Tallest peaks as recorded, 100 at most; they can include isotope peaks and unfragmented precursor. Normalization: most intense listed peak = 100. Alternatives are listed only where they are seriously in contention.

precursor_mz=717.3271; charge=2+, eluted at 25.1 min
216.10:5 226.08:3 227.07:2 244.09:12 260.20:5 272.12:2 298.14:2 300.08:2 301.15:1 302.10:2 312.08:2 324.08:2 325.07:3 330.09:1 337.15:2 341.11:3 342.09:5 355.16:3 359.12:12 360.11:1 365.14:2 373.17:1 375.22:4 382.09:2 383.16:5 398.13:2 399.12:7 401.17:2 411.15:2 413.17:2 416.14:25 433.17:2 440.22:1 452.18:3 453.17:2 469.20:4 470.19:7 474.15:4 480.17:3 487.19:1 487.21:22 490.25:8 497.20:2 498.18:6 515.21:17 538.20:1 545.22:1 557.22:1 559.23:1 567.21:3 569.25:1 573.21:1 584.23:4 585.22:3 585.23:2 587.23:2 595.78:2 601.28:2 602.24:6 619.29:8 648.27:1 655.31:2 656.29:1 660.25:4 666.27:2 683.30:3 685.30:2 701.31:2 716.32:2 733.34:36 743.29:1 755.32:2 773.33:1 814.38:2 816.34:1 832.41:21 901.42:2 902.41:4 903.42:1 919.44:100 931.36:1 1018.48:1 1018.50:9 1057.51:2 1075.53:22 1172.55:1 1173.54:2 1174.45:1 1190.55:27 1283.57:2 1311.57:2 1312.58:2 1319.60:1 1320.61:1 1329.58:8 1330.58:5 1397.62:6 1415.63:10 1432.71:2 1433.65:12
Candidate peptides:
#1 NEDGVSVNEDDLK, probability 99%
Precursor mass error: +5.5 ppm; Matched intensity: 76%; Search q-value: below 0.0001; Source protein: Aconitate hydratase (acnA, A0A0H3CE29); Residues: 53-65; Precursor neutral mass: 1432.640 Da; Order taken from the database: L12-K13
Peak labels: [(216.10, "a2"), (226.08, "b2-H2O"), (227.07, "b2-NH3"), (244.09, "b2"), (260.20, "y2"), (272.12, "int DGV"), (301.15, "int SVN"), (302.10, "int EDG"), (341.11, "b3-H2O"), (342.09, "b3-NH3"), (359.12, "b3"), (375.22, "y3"), (398.13, "b4-H2O"), (399.12, "b4-NH3"), (401.17, "int EDGV"), (416.14, "b4"), (474.15, "int NEDD"), (487.21, "a5"), (490.25, "y4"), (497.20, "b5-H2O"), (498.18, "b5-NH3"), (515.21, "b5"), (584.23, "b6-H2O"), (585.22, "b6-NH3"), (585.23, "b6-H2O 13C"), (595.78, "y11(2+)"), (601.28, "y5-H2O"), (602.24, "b6"), (619.29, "y5"), (683.30, "b7-H2O"), (701.31, "b7"), (733.34, "y6"), (832.41, "y7"), (901.42, "y8-H2O"), (902.41, "y8-NH3"), (903.42, "y8-NH3 13C"), (919.44, "y8"), (1018.50, "y9"), (1057.51, "y10-H2O"), (1075.53, "y10"), (1172.55, "y11-H2O"), (1174.45, "b11"), (1190.55, "y11"), (1319.60, "y12"), (1320.61, "y12 13C"), (1433.65, "precursor")]

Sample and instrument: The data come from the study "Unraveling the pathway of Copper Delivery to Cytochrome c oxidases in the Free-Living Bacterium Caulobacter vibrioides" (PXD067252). The biological material was derived from Caulobacter vibrioides NA1000. Recorded for this sample: strain: NA1000; material: whole cells. Enzyme: trypsin. The mass spectrometer used for acquisition was timsTOF Pro.